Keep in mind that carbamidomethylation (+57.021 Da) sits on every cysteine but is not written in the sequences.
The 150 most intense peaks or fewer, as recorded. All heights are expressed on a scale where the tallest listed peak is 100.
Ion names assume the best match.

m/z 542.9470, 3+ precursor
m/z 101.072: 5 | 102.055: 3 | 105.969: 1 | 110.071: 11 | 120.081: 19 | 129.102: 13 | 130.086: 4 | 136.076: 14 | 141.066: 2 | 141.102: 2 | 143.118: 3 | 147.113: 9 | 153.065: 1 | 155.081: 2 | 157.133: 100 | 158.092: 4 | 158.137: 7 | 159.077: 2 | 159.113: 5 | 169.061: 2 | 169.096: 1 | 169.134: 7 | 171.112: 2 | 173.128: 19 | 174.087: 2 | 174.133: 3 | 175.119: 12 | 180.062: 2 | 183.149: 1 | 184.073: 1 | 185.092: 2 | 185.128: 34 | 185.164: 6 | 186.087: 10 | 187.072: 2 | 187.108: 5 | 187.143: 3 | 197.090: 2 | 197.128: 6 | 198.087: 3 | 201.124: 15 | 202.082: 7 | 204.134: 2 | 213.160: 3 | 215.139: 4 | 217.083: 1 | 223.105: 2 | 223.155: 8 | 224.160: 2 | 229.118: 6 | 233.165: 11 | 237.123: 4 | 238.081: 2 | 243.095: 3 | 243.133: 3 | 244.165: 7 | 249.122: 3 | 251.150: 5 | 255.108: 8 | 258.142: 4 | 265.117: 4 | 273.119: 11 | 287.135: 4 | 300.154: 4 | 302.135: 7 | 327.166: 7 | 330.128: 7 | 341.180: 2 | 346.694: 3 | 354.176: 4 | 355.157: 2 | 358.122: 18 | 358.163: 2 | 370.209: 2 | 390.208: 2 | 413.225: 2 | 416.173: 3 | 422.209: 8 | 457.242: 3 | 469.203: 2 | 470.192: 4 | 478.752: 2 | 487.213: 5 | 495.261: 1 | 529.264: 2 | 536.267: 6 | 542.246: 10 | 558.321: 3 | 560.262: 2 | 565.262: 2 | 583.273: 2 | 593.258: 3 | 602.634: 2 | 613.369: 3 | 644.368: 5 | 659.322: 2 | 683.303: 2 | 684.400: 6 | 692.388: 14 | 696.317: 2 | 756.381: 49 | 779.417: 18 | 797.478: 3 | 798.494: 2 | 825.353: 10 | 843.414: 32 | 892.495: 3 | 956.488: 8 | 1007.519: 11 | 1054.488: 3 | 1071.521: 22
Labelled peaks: 175.119 [y1+ +R]; 413.225 [y3+ +TH]; 560.262 [y4+ +M[+15.9949]]; 659.322 [y5+ +V]; 756.381 [y6+ +P]; 843.414 [y7+ +S]; 422.209 [y7++]; 956.488 [y8+ +I]; 478.752 [y8++]; 1071.521 [y9+ +D]; 536.267 [y9++]; 185.128 [b2+ +AI]; 370.209 [b4+ +AN]; 457.242 [b5+ +S]; 158.092 [y1-NH3+]; 692.388 [y6-CH4SO+]; 779.417 [y7-CH4SO+]; 892.495 [y8-CH4SO+]; 1054.488 [y9-NH3+]; 157.133 [a2+]; 159.113 [internal-SV-CO]; 169.096 [internal-SV-H2O]; 169.134 [internal-PV-CO]; 173.128 [internal-IS-CO]; 174.087 [internal-NS-CO]; 184.073 [internal-NS-H2O]; 185.092 [internal-SP]; 186.087 [internal-AN]; 187.108 [internal-SV]; 197.128 [internal-PV]; 201.124 [internal-IS]; 202.082 [internal-NS]; 229.118 [internal-DI]; 255.108 [internal-ANS-H2O]; 273.119 [internal-ANS]; 302.135 [internal-SVD]; 110.071 [immonium H]; 158.137 [a2+ iso1]; 174.133 [internal-IS-CO iso1]
Sequences that fit:
* AIANSVDISPVM[+15.9949]THR - very high, 99%
Modifications: oxidation on M12; Molecular formula: C68H115N21O23S; Theoretical neutral mass: 1625.8195 Da; Explained intensity: 60%; Bonds covered: 11 of 14; Organism: Danio rerio; Measured neutral mass: 1625.819 Da

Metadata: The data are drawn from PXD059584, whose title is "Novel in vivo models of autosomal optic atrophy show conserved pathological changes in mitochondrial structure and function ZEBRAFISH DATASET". Sample organism: Danio rerio. The study tests how loss of Opa1, the gene behind autosomal optic atrophy, affects mitochondrial proteins in vivo, using zebrafish opa1 crispant larvae. Heads of opa1 crispant and buffer-injected control larvae at about 123 hours post fertilisation were compared by label-free proteomics. The sample: material: larval heads. Enzymatic digestion was performed using trypsin. Spectra were acquired on Q Exactive. Where isotope peaks gave a fragment's charge, it was converted to its singly charged m/z.